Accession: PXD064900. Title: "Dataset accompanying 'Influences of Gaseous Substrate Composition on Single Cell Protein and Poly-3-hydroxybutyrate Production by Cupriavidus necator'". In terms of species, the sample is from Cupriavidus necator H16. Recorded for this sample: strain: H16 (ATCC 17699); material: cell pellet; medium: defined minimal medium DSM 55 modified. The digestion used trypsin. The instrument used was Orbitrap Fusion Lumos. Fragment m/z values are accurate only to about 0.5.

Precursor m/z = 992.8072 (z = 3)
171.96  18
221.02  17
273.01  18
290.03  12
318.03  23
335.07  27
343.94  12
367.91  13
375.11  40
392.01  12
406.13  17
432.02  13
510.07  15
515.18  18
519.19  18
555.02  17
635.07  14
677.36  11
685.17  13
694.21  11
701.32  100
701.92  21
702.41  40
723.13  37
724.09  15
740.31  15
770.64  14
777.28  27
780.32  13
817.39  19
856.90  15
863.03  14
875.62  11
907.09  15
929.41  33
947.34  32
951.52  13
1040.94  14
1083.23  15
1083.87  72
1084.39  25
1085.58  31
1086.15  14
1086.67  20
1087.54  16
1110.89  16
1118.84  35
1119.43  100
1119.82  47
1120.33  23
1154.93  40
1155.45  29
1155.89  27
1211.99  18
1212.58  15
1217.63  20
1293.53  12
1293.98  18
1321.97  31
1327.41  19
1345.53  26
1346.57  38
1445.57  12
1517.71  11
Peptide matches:
1. GNYGYNAASGEYGDLVEMGVLDPTKVTR [99%]
Modified residues: none
Formula: C129H198N34O45S
Calculated monoisotopic mass: 2975.3971 Da
Mass error: +0.9 ppm
Bond coverage: 13 of 27
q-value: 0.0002
Protein: Chaperonin GroEL (groEL, Q0KDR7)
Species: Cupriavidus necator
Neutral mass: 2975.400 Da
Stretches of unproven order: G1-N2, S9-E11, Y12-V16, E17-M18, G19-V20, L21-D22, P23-K25, V26-R28
Peak identities: 375.11 is y3, 701.32 is y6, 929.41 is y8, 1085.58 is y10, 1345.53 is y12, 947.34 is y17 2+, 1083.87 is y20 2+, 1119.43 is y21 2+, 1154.93 is y22 2+, 1211.99 is y23 2+, 1321.97 is y25 2+, 171.96 is b2, 335.07 is b3, 392.01 is b4, 555.02 is b5, 740.31 is b7, 1084.39 is b11, 318.03 is b3-NH3